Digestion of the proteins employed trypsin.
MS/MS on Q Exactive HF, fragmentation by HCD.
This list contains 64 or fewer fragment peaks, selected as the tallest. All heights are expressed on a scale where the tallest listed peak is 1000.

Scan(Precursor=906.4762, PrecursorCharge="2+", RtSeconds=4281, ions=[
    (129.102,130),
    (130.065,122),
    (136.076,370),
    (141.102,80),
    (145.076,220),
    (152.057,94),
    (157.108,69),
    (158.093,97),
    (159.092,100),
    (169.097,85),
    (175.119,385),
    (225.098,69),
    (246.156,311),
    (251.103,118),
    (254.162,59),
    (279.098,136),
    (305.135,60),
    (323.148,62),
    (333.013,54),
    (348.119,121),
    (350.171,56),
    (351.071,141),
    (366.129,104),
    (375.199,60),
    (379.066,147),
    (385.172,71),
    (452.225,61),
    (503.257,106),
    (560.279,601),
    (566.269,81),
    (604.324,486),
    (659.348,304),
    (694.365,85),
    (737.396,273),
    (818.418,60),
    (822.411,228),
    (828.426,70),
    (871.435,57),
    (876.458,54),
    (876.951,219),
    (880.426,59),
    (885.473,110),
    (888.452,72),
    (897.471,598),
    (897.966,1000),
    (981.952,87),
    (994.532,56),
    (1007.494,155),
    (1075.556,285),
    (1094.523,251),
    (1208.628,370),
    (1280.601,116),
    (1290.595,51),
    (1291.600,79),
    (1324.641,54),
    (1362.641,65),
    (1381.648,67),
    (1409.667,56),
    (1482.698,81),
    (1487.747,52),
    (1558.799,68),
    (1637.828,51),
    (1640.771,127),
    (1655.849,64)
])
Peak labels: 175.119 y(1) | 604.324 y(5) | 818.418 y(7) | 1075.556 y(9) | 1487.747 y(13) | 1558.799 y(14) | 1655.849 y(15) | 828.426 y(15)++ | 254.162 b(2) | 737.396 b(7) | 994.532 b(9) | 1208.628 b(11) | 1637.828 b(15) | 157.108 y(1)-H2O | 158.093 y(1)-NH3 | 897.471 p-H2O++ | 897.966 p-NH3++
Peptide: RPAPISDKEVDAIMNR (90%)
Modified residues: none | Monoisotopic mass: 1810.9360 Da | Error: +1.0 ppm | Intensity explained: 41% | Cleavages seen: 7 of 15 | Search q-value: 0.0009 | Peptide ends: one end was not made by the enzyme | Order taken from the database: P4-D7, K8-E9, V10-D11, A12-N15